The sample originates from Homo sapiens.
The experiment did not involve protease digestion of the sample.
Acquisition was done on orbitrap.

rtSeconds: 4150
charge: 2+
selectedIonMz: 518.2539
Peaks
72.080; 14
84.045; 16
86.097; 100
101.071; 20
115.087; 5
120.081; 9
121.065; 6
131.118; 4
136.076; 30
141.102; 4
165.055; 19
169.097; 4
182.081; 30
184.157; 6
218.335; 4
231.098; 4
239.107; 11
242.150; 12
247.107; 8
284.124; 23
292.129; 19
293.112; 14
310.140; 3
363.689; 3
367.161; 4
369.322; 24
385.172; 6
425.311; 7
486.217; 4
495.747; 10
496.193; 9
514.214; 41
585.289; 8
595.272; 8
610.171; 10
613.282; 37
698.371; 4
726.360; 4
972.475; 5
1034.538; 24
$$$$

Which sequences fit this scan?
PADTEVLQY (confidence 0.99)

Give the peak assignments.
72.08: imm(V); 84.05: imm(E-H2O); 86.10: imm(L/I); 101.07: imm(Q); 136.08: imm(Y); 141.10: a2; 169.10: b2; 182.08: y1; 231.10: internal TE; 242.15: internal LQ; 284.12: b3; 292.13: y2-H2O; 293.11: y2-NH3; 310.14: y2; 367.16: b4-H2O; 385.17: b4; 486.22: a5; 514.21: b5; 585.29: a6; 595.27: b6-H2O; 613.28: b6; 698.37: a7; 726.36: b7